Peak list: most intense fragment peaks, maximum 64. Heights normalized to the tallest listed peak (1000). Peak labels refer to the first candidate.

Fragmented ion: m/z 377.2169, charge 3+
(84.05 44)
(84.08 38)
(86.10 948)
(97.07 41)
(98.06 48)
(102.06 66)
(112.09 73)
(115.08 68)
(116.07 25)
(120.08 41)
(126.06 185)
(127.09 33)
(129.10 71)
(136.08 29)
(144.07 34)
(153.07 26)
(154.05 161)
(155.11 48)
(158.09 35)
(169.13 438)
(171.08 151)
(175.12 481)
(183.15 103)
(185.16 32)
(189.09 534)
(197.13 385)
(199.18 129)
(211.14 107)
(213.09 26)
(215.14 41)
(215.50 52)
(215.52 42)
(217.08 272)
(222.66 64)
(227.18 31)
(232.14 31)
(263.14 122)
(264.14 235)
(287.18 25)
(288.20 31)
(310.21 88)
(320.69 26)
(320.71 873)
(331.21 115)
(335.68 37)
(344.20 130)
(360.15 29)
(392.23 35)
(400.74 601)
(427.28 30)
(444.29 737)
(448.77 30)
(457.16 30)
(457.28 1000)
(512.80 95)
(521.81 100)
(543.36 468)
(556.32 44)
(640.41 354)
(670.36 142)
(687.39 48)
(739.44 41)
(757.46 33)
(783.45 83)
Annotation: y1 +R 175.12; y3(2+) +LR 222.66; y4(2+) +E 287.18; y5 +N 687.39; y5(2+) 344.20; y6(2+) +L 400.74; y7(2+) +I 457.28; y8(2+) +E 521.81; b2 +SE 217.08; y1-NH3 158.09; y3-NH3 427.28; y4-NH3 556.32; y5-NH3 670.36; y5-NH3(2+) 335.68; y6-NH3 783.45; y6-NH3(2+) 392.23; y7-NH3(2+) 448.77; y8-H2O(2+) 512.80; a2 189.09; internal IL-CO 199.18; internal IL 227.18; E-H2O immonium 84.05; L/I immonium 86.10; E immonium 102.06; R-NH3 immonium 112.09
Top candidate: SEILNELRR
Probability correct: 0.99
Lower-ranked matches: none found
Formula: C47H84N16O16
Calculated monoisotopic mass: 1128.6251 Da
Precursor mass error: +3.3 ppm
Backbone bonds with an ion: 7 of 8
Measured neutral mass: 1128.629 Da
Likely interfering peptide: IPVLVGR [z=2] - b2 211.14; y2 232.14; b3 310.21; y3 331.21; y4 444.29; y5 543.36; y6 640.41

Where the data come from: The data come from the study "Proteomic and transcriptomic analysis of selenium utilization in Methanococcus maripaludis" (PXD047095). The sample was taken from Methanococcus maripaludis. Sample details: strain: JJ (DSM 2067); genome: CP026606; material: cells; medium: McSe medium. Cleaved with trypsin. Instrument: Q Exactive (fragmentation by HCD).